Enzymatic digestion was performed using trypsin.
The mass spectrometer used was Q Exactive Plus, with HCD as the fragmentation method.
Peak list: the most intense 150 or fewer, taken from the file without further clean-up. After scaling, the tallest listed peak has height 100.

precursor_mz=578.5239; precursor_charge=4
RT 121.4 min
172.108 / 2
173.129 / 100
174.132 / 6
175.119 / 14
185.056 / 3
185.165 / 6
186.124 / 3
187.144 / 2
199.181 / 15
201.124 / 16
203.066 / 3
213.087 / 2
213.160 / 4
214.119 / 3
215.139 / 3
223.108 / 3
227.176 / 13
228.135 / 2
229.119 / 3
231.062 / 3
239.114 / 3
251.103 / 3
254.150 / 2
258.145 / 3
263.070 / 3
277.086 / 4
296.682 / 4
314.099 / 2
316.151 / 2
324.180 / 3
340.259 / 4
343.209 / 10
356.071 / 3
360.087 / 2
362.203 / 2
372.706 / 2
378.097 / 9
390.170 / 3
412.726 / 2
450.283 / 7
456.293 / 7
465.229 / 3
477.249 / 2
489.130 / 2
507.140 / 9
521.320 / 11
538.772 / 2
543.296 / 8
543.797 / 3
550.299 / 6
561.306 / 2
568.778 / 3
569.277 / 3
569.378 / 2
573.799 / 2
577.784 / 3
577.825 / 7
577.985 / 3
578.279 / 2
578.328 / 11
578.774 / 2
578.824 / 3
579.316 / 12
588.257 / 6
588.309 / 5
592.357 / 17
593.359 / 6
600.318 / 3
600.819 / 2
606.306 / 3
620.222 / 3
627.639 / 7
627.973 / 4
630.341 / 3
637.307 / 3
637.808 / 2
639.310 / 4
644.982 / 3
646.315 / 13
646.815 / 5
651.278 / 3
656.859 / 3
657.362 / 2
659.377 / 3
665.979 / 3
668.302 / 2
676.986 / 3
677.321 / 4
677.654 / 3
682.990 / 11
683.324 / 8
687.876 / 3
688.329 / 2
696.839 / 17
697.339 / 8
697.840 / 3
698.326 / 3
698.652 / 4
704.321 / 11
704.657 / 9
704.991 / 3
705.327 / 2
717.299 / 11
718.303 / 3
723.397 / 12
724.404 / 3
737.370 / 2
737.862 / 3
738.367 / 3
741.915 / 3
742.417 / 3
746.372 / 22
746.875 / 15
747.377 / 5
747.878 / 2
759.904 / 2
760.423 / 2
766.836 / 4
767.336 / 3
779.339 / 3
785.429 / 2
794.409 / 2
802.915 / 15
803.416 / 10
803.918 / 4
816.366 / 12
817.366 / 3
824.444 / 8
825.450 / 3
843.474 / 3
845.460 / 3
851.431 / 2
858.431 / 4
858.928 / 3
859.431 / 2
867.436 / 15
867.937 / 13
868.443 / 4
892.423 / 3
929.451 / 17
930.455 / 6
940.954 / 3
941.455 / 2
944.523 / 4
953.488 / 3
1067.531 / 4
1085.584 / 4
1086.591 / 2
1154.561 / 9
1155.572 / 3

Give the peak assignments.
173.129: a(2) | 746.372: y(13)^2 | 592.357: y(5) | 696.839: y(12)^2 | 201.124: b(2) | 802.915: y(14)^2 | 746.875: y(13)^2 isotope | 867.436: y(15)^2 | 175.119: y(1) | 867.937: y(15)^2 isotope | 646.315: y(11)^2 | 723.397: y(6) | 521.320: y(4) | 704.321: y(18)^3 | 803.416: y(14)^2 isotope | 378.097: internal-DDM[Oxidation] | 507.140: internal-DDM[Oxidation]E | 1154.561: y(10) | 704.657: y(18)^3 isotope | 824.444: y(7) | 697.339: y(12)^2 isotope | 627.639: y(16)^3 | 450.283: y(3) | 185.165: internal-IV-CO | 174.132: a(2) isotope | 593.359: y(5) isotope | 646.815: y(11)^2 isotope | 747.377: y(13)^2 2nd isotope | 213.160: internal-IV | 627.973: y(16)^3 isotope | 858.431: y(15)-H2O^2 | 868.443: y(15)^2 2nd isotope | 1067.531: y(9) | 296.682: y(5)^2 | 277.086: internal-M[Oxidation]E | 803.918: y(14)^2 2nd isotope | 724.404: y(6) isotope | 697.840: y(12)^2 2nd isotope | 665.979: y(17)^3 | 704.991: y(18)^3 2nd isotope | 737.862: y(13)-NH3^2 | 203.066: internal-DD-CO | 229.119: internal-ID | 858.928: y(15)-H2O^2 isotope | 1155.572: y(10) isotope | 637.307: y(11)-H2O^2 | 231.062: internal-DD | 569.277: y(10)-NH3^2 | 738.367: y(13)-NH3^2 isotope | 825.450: y(7) isotope | 940.954: y(16)^2 | 263.070: internal-DM[Oxidation] | 568.778: y(10)-H2O^2 | 953.488: y(8) | 239.114: internal-TH | 390.170: internal-M[Oxidation]EI | 688.329: y(12)-NH3^2 | 737.370: y(13)-H2O^2 | 477.249: y(8)^2 | 412.726: y(7)^2 | 362.203: y(6)^2 | 637.808: y(11)-H2O^2 isotope | 859.431: y(15)-H2O^2 2nd isotope | 941.455: y(16)^2 isotope | 747.878: y(13)^2 3rd isotope | 705.327: y(18)^3 3rd isotope | 794.409: y(14)-NH3^2 | 316.151: b(3)

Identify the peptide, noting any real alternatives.
1. SIDDM[Oxidation]EIVTHSNETMAAFKR, probability 0.99
Another precursor seems to contribute: LIIVEGC[Nethylmaleimide]QR, 2+, precursor 578.31. Ions: 227.176: b(2) | 340.259: b(3) | 588.257: y(4) | 717.299: y(5) | 816.366: y(6) | 929.451: y(7)